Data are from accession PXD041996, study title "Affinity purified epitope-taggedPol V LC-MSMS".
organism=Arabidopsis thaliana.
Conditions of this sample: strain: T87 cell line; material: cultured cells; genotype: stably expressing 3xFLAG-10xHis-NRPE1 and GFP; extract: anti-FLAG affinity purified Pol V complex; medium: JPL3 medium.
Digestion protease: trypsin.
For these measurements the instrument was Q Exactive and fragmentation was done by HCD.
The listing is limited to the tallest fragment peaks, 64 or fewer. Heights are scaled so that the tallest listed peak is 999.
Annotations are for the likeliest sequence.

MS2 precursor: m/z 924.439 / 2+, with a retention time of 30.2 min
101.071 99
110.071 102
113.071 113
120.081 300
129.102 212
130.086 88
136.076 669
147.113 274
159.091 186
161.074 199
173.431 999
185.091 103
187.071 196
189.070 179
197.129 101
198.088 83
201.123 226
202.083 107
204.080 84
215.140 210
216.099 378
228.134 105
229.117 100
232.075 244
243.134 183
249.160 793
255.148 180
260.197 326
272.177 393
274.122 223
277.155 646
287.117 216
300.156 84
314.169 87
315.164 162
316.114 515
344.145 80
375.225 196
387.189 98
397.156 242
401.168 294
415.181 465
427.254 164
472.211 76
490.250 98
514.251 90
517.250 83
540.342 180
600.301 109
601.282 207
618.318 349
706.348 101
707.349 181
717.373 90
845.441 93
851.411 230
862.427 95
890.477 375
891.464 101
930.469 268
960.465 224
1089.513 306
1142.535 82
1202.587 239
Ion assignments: 147.113 = y1, 260.197 = y2, 375.225 = y3, 490.250 = y4, 618.318 = y5, 717.373 = y6, 845.441 = y7, 960.465 = y8, 1089.513 = y9, 1202.587 = y10, 189.070 = b2, 517.250 = b5, 129.102 = y1-H2O, 130.086 = y1-NH3, 600.301 = y5-H2O, 601.282 = y5-NH3, 161.074 = a2, 344.145 = int(DDL), 101.071 = Q immonium
Peptide candidates:
* GMSQLELEDQVQDDLK - 0.99
Calculated mass: 1846.8619 Da
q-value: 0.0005
Measured neutral mass: 1846.863 Da